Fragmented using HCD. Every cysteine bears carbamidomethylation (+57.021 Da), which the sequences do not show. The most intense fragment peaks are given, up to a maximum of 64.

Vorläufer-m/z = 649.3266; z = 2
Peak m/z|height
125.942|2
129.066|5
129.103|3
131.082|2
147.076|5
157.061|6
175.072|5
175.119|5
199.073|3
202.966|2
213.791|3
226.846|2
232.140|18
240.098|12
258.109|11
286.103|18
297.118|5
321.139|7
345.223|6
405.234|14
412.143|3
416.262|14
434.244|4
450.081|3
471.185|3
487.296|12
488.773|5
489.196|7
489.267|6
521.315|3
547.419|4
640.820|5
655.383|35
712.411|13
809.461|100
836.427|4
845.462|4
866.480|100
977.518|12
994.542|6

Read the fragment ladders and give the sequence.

Given a precursor m/z of 649.3266 and a charge of 2+, the neutral mass equals 1296.639 Da.

y series (read from the C-terminus; start 19.018, water plus a proton):
y1 175.119: +156.101 = R
y2 232.140: +57.021 = G
y3 345.223: +113.083 = L/I
y4 416.262: +71.039 = A
y5 487.296: +71.034 = A
y7 655.383: +168.087 = tentatively A + P, order unknown
y8 712.411: +57.028 = G
y9 809.461: +97.050 = P
y10 866.480: +57.019 = G
y11 994.542: +128.062 = Q
Between the last y ion and the whole peptide (MH+): 303.10 = an open gap

With a proton (1.007) as the starting point, the b ladder from the N-terminus reads:
b2 175.072: +174.065 = tentatively S + S
b(n) 489.196: +314.124 = tentatively Q + W, order unknown

Given the precursor mass, the b ion at 175.072 and the y ion at 994.542 break bonds that are 129.04 apart: E

From these steps alone: [174.065]EQGPG[168.087]AALGR. Any L could be I.

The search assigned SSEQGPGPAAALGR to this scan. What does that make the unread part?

SS accounts for the 174.065 gap (calc. 174.064).
PA accounts for the 168.087 gap (calc. 168.090).
The whole peptide comes to 1296.642 Da, against 1296.639 measured.

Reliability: 0.99
Ion assignments: 175.12: y(1), 232.14: y(2), 345.22: y(3), 416.26: y(4), 487.30: y(5), 655.38: y(7), 712.41: y(8), 809.46: y(9), 405.23: y(9)++, 866.48: y(10), 994.54: y(11), 175.07: b(2), 489.20: b(5), 977.52: y(11)-NH3, 489.27: y(11)-NH3++, 157.06: b(2)-H2O, 286.10: b(3)-H2O, 471.19: b(5)-H2O, 147.08: a(2), 640.82: prec-NH3++, 240.10: internal-EQ-H2O, 258.11: internal-EQ